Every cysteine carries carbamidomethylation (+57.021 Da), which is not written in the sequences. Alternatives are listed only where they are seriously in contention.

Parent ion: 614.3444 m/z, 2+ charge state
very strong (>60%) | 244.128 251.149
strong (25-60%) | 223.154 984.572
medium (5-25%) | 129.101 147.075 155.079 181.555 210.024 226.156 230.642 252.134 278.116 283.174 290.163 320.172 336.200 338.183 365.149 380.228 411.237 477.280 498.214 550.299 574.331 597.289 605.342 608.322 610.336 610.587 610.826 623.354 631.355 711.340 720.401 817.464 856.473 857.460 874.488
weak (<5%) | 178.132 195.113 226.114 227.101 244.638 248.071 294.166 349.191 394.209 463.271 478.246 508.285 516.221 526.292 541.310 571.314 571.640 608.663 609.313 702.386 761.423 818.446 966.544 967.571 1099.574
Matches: {"KPQGPPPPGKPQ": 0.99}
Mods: none
Calculated mass: 1226.6772 Da
Error: -2.4 ppm
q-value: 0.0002
Neutral mass: 1226.674 Da
Order not fixed by the main ion series: P8-G9
Explained peaks: y1 147.08; y2 244.13; y5 526.29; y6 623.35; y7 720.40; y8 817.46; y9 874.49; y11 1099.57; y11^2+ 550.30; b2 226.16; b4 411.24; b5 508.29; b6 605.34; b7 702.39; b9 856.47; b10 984.57; b11^2+ 541.31; y2-NH3 227.10; y9-NH3 857.46; b3-H2O 336.20; b4-NH3 394.21; b6-H2O^2+ 294.17; b10-H2O 966.54; int. PP 195.11; int. GPP 252.13; int. PGK 283.17; int. PPGK 380.23; int. PPPGK 477.28; int. PPPPGK 574.33

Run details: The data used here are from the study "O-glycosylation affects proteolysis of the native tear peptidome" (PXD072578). Taxonomy: Homo sapiens. The sample: material: tear fluid; extract: endogenous peptides (10 kDa filtrate). No protease digestion was performed before the peptides were measured. Run on Orbitrap Eclipse, fragmented with HCD.